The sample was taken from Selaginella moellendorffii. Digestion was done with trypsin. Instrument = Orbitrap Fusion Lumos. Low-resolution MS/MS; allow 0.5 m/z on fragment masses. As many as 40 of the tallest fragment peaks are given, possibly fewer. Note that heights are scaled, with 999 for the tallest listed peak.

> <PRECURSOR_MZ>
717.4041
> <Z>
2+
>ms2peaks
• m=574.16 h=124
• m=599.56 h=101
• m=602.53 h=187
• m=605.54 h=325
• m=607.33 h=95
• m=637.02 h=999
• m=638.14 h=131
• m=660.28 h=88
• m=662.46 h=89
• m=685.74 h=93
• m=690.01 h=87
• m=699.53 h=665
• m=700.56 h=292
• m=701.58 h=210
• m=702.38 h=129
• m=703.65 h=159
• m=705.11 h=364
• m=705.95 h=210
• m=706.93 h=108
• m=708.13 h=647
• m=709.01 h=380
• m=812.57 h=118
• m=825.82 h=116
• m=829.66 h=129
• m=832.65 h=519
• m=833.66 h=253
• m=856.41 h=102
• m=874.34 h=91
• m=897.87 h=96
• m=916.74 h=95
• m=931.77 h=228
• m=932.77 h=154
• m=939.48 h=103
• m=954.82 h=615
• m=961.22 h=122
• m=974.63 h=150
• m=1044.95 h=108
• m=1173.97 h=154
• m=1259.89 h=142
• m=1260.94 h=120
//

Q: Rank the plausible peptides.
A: LFELVNLSELTR
P(correct): 99%
Competing matches: none close

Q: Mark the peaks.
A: y5 605.54; y7 +NL 832.65; y8 +V 931.77; b5 602.53; b7 +NL 829.66; b8 +S 916.74; b11 +ELT 1259.89; b6-NH3 699.53; b7-NH3 812.57; prec-H2O 2+ 708.13; y7 iso1 833.66; y8 iso1 932.77; b11 iso1 1260.94

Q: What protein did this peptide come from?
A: Peroxin-3 (SELMODRAFT_74269, D8QQF4), residues 95 to 106.